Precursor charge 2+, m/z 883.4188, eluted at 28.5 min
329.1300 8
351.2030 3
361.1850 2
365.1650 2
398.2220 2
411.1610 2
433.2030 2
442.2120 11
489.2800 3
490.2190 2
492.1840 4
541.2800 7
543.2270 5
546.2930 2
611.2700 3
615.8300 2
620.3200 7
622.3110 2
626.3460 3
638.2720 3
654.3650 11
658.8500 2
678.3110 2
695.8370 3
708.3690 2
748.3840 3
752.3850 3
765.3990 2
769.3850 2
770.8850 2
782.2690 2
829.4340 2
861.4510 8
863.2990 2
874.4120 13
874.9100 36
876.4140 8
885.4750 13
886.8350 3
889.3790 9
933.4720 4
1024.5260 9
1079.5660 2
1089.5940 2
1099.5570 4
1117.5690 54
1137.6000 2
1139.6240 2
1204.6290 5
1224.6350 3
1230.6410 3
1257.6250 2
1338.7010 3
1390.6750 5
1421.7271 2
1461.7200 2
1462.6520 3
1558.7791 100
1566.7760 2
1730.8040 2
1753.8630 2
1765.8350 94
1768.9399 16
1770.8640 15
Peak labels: 433.2030 y3, 546.2930 y4, 1257.6250 y10, 1462.6520 b12, 620.3200 y10-H2O++, 492.1840 b4-NH3, 638.2720 b5-H2O, 874.4120 parent-H2O++, 874.9100 parent-NH3++, 1765.8350 parent
Plausible peptides:
#1 QQDHFFQAAFLEER, 90%
Mods: none
Calculated mass: 1764.8220 Da
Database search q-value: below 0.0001
Measured neutral mass: 1764.823 Da

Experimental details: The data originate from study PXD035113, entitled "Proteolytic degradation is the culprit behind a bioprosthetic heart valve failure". The sample originates from Homo sapiens. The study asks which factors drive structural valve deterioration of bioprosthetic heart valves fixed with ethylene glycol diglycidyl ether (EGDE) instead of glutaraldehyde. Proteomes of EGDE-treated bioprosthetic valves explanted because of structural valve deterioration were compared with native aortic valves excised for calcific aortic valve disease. Protein cleavage by trypsin. Spectra were acquired on maXis.